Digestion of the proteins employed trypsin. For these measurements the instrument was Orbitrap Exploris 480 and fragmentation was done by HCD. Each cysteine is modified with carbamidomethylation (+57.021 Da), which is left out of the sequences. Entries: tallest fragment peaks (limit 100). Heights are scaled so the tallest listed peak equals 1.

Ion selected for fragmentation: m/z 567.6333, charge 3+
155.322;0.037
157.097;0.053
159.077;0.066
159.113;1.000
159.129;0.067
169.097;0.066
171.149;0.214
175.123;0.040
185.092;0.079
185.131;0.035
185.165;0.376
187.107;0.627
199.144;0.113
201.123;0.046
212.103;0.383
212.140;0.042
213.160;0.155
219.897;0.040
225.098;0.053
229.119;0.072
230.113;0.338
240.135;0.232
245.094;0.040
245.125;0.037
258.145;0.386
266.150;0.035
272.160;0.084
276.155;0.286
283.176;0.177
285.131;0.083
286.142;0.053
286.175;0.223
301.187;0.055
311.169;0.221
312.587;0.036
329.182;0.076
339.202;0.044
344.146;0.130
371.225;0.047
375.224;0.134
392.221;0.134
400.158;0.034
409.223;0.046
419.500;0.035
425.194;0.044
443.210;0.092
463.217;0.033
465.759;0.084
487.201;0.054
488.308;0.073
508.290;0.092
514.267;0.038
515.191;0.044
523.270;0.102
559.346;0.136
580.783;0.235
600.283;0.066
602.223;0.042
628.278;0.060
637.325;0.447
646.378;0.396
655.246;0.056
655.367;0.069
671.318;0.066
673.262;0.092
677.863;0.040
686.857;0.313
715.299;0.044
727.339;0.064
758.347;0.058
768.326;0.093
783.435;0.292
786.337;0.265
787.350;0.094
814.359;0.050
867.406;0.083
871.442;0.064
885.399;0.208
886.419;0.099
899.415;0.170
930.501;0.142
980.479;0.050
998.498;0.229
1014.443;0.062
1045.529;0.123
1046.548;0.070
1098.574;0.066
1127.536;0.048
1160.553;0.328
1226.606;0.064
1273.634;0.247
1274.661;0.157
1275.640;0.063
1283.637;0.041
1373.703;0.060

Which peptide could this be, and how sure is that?
AASVVLDDFHSALVEK (prob. 0.99)

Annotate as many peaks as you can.
637.325 y11(2+), 646.378 y6, 258.145 y2-H2O, 212.103 b3-H2O, 230.113 b3, 1160.553 y10, 686.857 y12(2+), 783.435 y7, 276.155 y2, 1273.634 y11, 580.783 y10(2+), 286.175 internal SVV, 311.169 b4-H2O, 930.501 y8, 559.346 y5, 375.224 y3, 392.221 y7(2+), 344.146 internal LDD, 1045.529 y9, 523.270 y9(2+), 443.210 internal VLDD, 465.759 y8(2+), 272.160 internal SAL, 329.182 b4, 488.308 y4, 301.187 a4, 515.191 internal DDFH, 677.863 y12-H2O(2+), 514.267 y9-H2O(2+), 400.158 internal DFH

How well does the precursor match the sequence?
The error is 0.0 ppm relative to the theoretical m/z of 567.6333.

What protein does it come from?
Nucleotidyltransferase (Rmet_2340, Q1LKV9), residues 80 to 95.